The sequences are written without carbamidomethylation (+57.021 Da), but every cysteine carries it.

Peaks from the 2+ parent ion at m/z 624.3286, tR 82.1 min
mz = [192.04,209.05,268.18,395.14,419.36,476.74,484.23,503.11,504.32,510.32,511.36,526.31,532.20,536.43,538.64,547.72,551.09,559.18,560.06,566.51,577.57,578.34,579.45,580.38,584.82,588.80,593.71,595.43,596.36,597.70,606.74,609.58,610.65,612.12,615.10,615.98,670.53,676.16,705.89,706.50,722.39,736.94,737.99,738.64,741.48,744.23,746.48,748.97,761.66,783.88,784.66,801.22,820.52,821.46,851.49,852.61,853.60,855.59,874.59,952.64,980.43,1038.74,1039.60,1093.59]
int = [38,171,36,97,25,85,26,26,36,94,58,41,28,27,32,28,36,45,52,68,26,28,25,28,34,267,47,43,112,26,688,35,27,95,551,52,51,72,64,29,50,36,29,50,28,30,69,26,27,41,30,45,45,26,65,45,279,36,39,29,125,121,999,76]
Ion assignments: 268.18 y(2), 526.31 y(4), 738.64 y(6), 853.60 y(7), 1039.60 y(8), 588.80 y(9)(2+), 209.05 b(2), 395.14 b(3), 510.32 b(4), 722.39 b(6), 851.49 b(7), 980.43 b(8), 1093.59 b(9), 615.10 p-18(2+), 852.61 b(7) iso1
Rank 1: AHWDIVEELK[Label:13C(6)15N(2)], very high, 99%
Molecular formula: C51[13C]6H86N12[15N]2O17 | Precursor mass error: -0.9 ppm | Explained intensity: 52% | Cleavages seen: 8 of 9 | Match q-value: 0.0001 | From protein: Serine--tRNA ligase (serS, A6QD48)

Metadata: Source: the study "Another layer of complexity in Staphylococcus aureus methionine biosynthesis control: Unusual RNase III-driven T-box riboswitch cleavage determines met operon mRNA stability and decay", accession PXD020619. The sample analysed here came from Staphylococcus aureus subsp. aureus str. Newman. Proteolysis was carried out with trypsin. Fragmentation: CID. The fragment scans are low resolution (about ±0.5 m/z).